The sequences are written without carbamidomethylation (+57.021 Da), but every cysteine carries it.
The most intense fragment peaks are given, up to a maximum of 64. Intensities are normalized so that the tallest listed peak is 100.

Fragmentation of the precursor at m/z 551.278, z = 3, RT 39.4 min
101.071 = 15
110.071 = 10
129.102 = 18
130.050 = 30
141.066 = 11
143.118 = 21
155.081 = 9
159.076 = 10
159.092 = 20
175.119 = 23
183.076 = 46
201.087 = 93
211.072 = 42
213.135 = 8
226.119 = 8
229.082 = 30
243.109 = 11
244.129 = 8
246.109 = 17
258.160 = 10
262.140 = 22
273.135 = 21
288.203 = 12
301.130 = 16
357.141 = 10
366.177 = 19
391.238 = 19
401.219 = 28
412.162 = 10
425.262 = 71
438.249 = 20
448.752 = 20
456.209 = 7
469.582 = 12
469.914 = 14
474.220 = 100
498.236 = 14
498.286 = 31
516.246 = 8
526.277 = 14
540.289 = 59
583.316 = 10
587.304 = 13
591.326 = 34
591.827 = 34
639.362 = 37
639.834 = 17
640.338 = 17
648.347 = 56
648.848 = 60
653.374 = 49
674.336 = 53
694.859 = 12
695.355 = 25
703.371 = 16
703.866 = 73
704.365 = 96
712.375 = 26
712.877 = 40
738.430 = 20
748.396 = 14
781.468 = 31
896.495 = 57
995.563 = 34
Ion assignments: 101.071 Imm-Q | 110.071 Imm-H | 130.050 a1 | 159.092 Imm-W | 175.119 y1 | 201.087 a2 | 211.072 b2-H2O | 213.135 y3++ | 229.082 b2 | 243.109 internal-QN | 244.129 internal-DK | 273.135 internal-NW-CO | 288.203 y2 | 301.130 internal-NW | 357.141 b3 | 366.177 internal-IDH | 391.238 y6++ | 425.262 y3 | 448.752 y7++ | 498.286 y8++ | 540.289 y4 | 591.326 y9++ | 591.827 y9++ isotope | 639.834 y10-NH3++ | 640.338 y10-NH3++ isotope | 648.347 y10++ | 648.848 y10++ isotope | 653.374 y5 | 703.371 y11-H2O++ | 703.866 y11-NH3++ | 704.365 y11-NH3++ isotope | 712.375 y11++ | 712.877 y11++ isotope | 781.468 y6 | 896.495 y7 | 995.563 y8
Sequence: [Formyl]-EAQNWVDKIDHLR
Probability: 80%

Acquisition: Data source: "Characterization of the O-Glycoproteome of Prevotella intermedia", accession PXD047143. Organism(s): Prevotella intermedia ATCC 25611 = DSM 20706. Sample details: strain: ATCC 25611. Proteolysis was carried out with trypsin. Data acquired on Orbitrap Fusion Lumos.